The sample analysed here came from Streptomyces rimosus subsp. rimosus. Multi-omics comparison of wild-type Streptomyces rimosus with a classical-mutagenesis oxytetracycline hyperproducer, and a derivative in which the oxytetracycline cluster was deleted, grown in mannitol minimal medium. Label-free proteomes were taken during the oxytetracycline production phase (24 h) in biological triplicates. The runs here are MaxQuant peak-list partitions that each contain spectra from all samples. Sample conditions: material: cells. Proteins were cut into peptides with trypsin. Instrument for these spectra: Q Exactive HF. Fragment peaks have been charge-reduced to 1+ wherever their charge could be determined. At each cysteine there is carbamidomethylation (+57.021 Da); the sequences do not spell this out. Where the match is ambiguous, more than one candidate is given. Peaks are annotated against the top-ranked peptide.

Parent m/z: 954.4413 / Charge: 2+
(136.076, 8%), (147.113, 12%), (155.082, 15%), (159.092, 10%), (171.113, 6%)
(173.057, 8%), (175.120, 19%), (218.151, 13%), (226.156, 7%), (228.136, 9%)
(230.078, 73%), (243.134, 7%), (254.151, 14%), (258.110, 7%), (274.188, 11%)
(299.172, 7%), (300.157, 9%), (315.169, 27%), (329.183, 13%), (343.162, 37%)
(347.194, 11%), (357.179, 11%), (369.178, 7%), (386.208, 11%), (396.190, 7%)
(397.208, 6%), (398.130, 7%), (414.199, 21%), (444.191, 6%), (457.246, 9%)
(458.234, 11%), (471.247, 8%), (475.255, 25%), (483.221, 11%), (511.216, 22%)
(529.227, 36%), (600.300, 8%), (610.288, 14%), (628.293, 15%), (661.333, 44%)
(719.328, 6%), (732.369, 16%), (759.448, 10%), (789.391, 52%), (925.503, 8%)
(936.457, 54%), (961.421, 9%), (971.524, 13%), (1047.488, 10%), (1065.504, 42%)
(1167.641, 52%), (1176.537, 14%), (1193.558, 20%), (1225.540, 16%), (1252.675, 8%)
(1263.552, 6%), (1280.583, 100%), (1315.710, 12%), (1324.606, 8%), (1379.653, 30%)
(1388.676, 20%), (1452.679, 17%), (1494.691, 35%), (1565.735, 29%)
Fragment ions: y1 +K 147.113; y2 +A 218.151; y3 +E 347.194; y4 +Q 475.255; y5 +W 661.333; y6 +A 732.369; y7 +G 789.391; y8 +F 936.457; y9 +E 1065.504; y10 +Q 1193.558; y11 +S 1280.583; y12 +V 1379.653; y13 +D 1494.691; y14 +A 1565.735; b2 +DG 173.057; b3 +G 230.078; b4 +L 343.162; b5 +A 414.199; b6 +D 529.227; b7 +V 628.293; y3-H2O 329.183; y4-H2O 457.246; y9-H2O 1047.488; b5-H2O 396.190; b6-H2O 511.216; b7-H2O 610.288; a4 315.169; a5 386.208; a7 600.300; int. GL 171.113; int. GGL 228.136; int. QE 258.110; int. GGLA 299.172; int. LAD 300.157; int. GLAD 357.179; int. WQE 444.191; Imm-W 159.092
Candidate sequences:
1. DGGLADVSQEFGAWQEAK (confidence 0.99)
PTMs: none | Explained intensity: 72% | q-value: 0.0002 | Taxon: Streptomyces rimosus | Order not fixed by the main ion series: D1-G2